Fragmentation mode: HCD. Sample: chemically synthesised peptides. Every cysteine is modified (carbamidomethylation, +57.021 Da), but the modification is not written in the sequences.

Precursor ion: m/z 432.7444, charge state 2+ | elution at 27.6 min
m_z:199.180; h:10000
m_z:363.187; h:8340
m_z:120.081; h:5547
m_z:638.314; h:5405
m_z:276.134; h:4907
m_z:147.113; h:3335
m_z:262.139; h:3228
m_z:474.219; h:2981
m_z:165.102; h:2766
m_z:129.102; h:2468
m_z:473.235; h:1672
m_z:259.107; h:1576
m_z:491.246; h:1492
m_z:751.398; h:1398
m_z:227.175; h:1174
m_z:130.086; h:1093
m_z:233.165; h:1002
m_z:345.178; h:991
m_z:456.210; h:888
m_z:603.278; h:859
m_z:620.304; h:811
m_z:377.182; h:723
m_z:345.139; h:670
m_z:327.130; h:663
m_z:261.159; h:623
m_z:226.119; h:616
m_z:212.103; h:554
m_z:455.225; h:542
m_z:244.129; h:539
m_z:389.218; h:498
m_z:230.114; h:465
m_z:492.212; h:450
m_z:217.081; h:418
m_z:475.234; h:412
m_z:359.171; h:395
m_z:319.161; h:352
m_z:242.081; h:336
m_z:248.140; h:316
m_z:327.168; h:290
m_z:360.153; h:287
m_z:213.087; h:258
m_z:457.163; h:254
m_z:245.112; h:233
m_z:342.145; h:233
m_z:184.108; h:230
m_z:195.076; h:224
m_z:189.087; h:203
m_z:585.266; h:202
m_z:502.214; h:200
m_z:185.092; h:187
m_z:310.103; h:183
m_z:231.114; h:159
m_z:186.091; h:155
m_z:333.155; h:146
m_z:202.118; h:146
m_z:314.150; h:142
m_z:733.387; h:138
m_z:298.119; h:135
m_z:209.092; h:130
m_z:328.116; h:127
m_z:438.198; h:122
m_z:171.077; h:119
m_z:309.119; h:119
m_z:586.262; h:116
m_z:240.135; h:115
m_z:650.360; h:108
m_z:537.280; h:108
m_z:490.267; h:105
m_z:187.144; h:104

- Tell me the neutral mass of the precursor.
  (m/z − 1.00728) × 2 = 863.474 Da.

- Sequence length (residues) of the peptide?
  Residues: 7.

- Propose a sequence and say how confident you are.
  IIFQTDK
ID confidence: very strong, 99%

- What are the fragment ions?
  120.081 is immonium F, 129.102 is y1-H2O, 130.086 is y1-NH3, 147.113 is y1, 189.087 is internal-TD-CO, 199.180 is a2, 202.118 is internal-QT-CO, 212.103 is internal-QT-H2O, 217.081 is internal-TD, 227.175 is b2, 230.114 is internal-QT, 233.165 is internal-IF-CO, 244.129 is y2-H2O, 245.112 is y2-NH3, 248.140 is internal-FQ-CO, 261.159 is internal-IF, 262.139 is y2, 276.134 is internal-FQ, 327.130 is internal-QTD-H2O, 345.139 is internal-QTD, 345.178 is y3-H2O, 359.171 is internal-FQT-H2O, 363.187 is y3, 377.182 is internal-FQT, 389.218 is internal-IFQ, 473.235 is y4-H2O, 474.219 is y4-NH3, 490.267 is internal-IFQT, 491.246 is y4, 492.212 is internal-FQTD, 620.304 is y5-H2O, 638.314 is y5, 733.387 is y6-H2O, 751.398 is y6

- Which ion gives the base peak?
  Assignment for m/z 199.180: a2, i.e. the first 2 residues (II), charge 1+, minus CO.

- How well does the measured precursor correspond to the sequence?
  With a calculated m/z of 432.7449, the error comes to -1.2 ppm.